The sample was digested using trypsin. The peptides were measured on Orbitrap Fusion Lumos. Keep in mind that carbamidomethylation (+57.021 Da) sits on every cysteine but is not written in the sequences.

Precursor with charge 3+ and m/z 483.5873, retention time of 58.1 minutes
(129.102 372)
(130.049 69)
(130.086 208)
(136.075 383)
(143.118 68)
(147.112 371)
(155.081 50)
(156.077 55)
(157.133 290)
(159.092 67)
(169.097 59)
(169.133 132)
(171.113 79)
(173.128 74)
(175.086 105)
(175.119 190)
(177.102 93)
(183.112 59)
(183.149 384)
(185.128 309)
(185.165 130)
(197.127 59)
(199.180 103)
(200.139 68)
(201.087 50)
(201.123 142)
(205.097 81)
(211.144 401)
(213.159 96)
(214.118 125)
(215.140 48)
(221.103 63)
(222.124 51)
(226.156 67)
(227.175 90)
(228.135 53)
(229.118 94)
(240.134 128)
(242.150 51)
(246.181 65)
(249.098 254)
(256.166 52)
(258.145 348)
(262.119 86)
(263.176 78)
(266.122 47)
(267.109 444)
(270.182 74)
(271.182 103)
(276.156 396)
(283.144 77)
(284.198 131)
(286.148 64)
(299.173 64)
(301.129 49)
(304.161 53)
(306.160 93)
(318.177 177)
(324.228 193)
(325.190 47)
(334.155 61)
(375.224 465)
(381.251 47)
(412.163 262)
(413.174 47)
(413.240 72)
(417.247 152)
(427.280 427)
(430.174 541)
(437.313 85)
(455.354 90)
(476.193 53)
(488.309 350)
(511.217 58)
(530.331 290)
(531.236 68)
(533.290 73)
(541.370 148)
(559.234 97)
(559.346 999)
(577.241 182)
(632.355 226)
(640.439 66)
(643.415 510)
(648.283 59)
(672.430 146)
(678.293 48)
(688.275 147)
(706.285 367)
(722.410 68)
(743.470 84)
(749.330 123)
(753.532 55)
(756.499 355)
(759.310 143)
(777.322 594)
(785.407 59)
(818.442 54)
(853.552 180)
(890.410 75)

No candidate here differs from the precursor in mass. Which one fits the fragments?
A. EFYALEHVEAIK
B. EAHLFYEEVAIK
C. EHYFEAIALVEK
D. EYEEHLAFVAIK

Choose C, EHYFEAIALVEK.

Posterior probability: 99%
Matched peaks:
mz,ion
129.102,y1-H2O
130.086,y1-NH3
136.075,Y immonium
147.112,y1
157.133,AI-CO internal
185.128,AI internal
185.165,LV-CO internal
201.087,EA internal
201.123,VE-CO internal
213.159,LV internal
229.118,VE internal
249.098,b2-H2O
256.166,AIA internal
258.145,y2-H2O
267.109,b2
276.156,y2
284.198,ALV internal
301.129,HY internal
375.224,y3
412.163,b3-H2O
413.240,ALVE internal
430.174,b3
488.309,y4
511.217,YFEA internal
559.234,b4-H2O
559.346,y5
577.241,b4
672.430,y6
678.293,a5
688.275,b5-H2O
706.285,b5
743.470,y7
749.330,a6
759.310,b6-H2O
777.322,b6
890.410,b7